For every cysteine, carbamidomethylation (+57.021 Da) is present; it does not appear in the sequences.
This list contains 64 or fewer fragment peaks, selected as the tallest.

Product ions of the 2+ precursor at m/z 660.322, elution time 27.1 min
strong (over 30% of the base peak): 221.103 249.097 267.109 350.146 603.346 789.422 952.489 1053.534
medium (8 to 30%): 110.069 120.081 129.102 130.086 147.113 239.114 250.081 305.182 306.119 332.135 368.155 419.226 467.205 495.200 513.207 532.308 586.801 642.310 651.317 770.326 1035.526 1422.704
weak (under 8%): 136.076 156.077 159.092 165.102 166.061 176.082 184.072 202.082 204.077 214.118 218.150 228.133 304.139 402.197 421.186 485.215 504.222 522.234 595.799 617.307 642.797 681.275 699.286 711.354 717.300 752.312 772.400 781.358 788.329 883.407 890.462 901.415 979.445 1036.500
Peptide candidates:
1) EHTYWALNSAK: 0.99
Calculated mass: 1318.6306 Da | Intensity explained: 78% | Bonds covered: 10 of 10 | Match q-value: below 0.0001 | Protein match: SLY1 protein (SMACR_07829, A0A8S8ZNL5) | Location: 177-187 | Observed mass: 1318.629 Da
Identified fragments: 110.07 immonium H, 129.10 y1-H2O, 130.09 y1-NH3, 136.08 immonium Y, 147.11 y1, 159.09 immonium W, 184.07 int. NS-H2O, 202.08 int. NS, 218.15 y2, 228.13 int. LN, 239.11 a2, 249.10 b2-H2O, 267.11 b2, 305.18 y3, 350.15 b3-H2O, 368.16 b3, 402.20 y4-NH3, 419.23 y4, 421.19 int. YWA, 513.21 b4-H2O, 522.23 int. TYWA, 532.31 y5, 586.80 y10-H2O 2+, 595.80 y10 2+, 603.35 y6, 651.32 parent-H2O 2+, 699.29 b5-H2O, 717.30 b5, 770.33 b6-H2O, 772.40 y7-NH3, 788.33 b6, 789.42 y7, 883.41 b7-H2O, 901.42 b7, 952.49 y8, 1035.53 y9-H2O, 1036.50 y9-NH3, 1053.53 y9

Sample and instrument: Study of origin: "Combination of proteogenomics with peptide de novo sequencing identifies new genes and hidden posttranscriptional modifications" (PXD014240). The sample derives from Sordaria macrospora. Sample details: strain: R19027 (wild type); genotype: wild type; genome: PRJNA391581; material: mycelium; time: 7 days; medium: BMM liquid medium; method: trypsin digestion, pH 8. Protease used: trypsin.